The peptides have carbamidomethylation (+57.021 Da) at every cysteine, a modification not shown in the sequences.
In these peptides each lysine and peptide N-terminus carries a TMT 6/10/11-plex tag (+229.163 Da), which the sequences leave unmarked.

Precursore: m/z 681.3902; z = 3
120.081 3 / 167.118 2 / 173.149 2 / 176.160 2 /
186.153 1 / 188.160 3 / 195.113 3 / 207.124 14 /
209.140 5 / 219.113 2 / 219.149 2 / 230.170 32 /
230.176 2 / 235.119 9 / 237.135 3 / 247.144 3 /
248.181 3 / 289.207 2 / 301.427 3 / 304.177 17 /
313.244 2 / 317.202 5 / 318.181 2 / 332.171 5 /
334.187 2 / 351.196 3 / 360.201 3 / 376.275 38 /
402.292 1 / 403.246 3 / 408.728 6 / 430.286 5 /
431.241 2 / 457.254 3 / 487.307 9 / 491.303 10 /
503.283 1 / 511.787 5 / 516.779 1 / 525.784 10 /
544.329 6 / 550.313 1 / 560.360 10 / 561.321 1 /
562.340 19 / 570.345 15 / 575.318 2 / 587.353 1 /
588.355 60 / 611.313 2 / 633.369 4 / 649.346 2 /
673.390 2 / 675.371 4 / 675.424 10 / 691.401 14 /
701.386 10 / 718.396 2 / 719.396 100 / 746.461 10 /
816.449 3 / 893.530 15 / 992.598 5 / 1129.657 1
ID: SLGTMPPHVFAIADK
P(correct): 99%
Other contenders: none close
PTMs: only the fixed ones
Formula: C88[13C]8H154N20[15N]2O24S
Theoretical neutral mass: 2041.1436 Da
Mass error: +2.5 ppm
Explained intensity: 87%
Protein: Unconventional myosin-VI (Myo6, Q64331)
Position in protein: 119-133
Protein's organism: Mus musculus
Observed mass: 2041.149 Da
Stretches of unproven order: none
Labelled peaks: {"imm(F)": 120.081, "internal-PP-CO": 167.118, "internal-PP": 195.113, "internal-PH-CO": 207.124, "internal-HV-CO": 209.140, "internal-FA": 219.113, "internal-VF-CO": 219.149, "cleaved tag": 230.170, "internal-PH": 235.119, "internal-HV": 237.135, "internal-VF": 247.144, "a1": 289.207, "b1": 317.202, "internal-VFA": 318.181, "internal-PPH": 332.171, "internal-PHV": 334.187, "y1": 376.275, "a2": 402.292, "b2": 430.286, "internal-PPHV": 431.241, "b3": 487.307, "y2": 491.303, "b8-H2O(2+)": 516.779, "b8(2+)": 525.784, "y3-H2O": 544.329, "a4": 560.360, "y3": 562.340, "b4-H2O": 570.345, "b9(2+)": 575.318, "b4": 588.355, "internal-PPHVFA": 649.346, "b11-H2O(2+)": 675.371, "y4": 675.424, "a5": 691.401, "b5-H2O": 701.386, "b5": 719.396, "y5": 746.461, "b6": 816.449, "y6": 893.530, "y7": 992.598, "y8": 1129.657}

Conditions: Sample origin: Mus musculus. Peptides were generated by digestion with trypsin. Mass spectrometer: Q Exactive HF. Fragmentation method: HCD.